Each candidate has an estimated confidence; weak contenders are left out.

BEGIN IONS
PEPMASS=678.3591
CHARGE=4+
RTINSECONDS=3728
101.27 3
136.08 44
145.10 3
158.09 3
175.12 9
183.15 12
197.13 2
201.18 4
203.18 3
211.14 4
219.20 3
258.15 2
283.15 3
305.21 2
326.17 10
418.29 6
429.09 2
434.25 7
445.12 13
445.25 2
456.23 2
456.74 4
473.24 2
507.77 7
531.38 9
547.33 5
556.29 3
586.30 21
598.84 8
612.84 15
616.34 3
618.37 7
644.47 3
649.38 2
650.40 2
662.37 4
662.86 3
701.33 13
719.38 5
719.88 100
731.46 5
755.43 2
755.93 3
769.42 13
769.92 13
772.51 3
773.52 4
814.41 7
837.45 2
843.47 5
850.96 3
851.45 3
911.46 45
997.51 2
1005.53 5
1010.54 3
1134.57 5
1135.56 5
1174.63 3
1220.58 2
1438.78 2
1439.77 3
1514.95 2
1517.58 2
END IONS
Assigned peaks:
Imm-Y	136.08
y1-NH3+	158.09
y1+	175.12
PI-CO internal	183.15
VP internal	197.13
PI internal	211.14
y2-H2O+	258.15
tag ion	305.21
PLD internal	326.17
b1+	434.25
y7++	456.23
PLDF internal	473.24
b6++	507.77
b7++	556.29
y4+	586.30
b8++	612.84
b9++	662.37
b9++ isotope	662.86
y5+	701.33
b10++	719.88
b11++	769.42
b11++ isotope	769.92
y6+	814.41
b12++	850.96
b12++ isotope	851.45
y7+	911.46
b6-NH3+	997.51
y8+	1010.54
b10+	1438.78
b10+ isotope	1439.77
Peptide matches:
- (+304.21)-EFGRYGPIVDVYVPLDFYTR: high
Calculated monoisotopic mass: 2709.4109 Da
Share of listed intensity explained: 72%
Cleavages seen: 13 of 19
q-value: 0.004
From protein: Serine and arginine rich splicing factor 10 (Srsf10, A0A8I6A795)
Position in protein: 29-48
Precursor neutral mass: 2709.407 Da
Residues the ladder does not order: F2-G6, F17-T19
Likely co-fragmented peptide: (+304.21)-LEALQAC(+57.02)VVQLQEAR/3 at m/z 678.04, with b2+ 547.33, y5+ 616.34, b3+ 618.37, b4+ 731.46, y7+ 843.47

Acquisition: Organism of origin: Rattus rattus. Recorded for this sample: material: INS-1E insulinoma cells; strain: INS-1E. Digestion enzyme: trypsin. Instrument: LTQ Orbitrap Velos; fragmentation: HCD.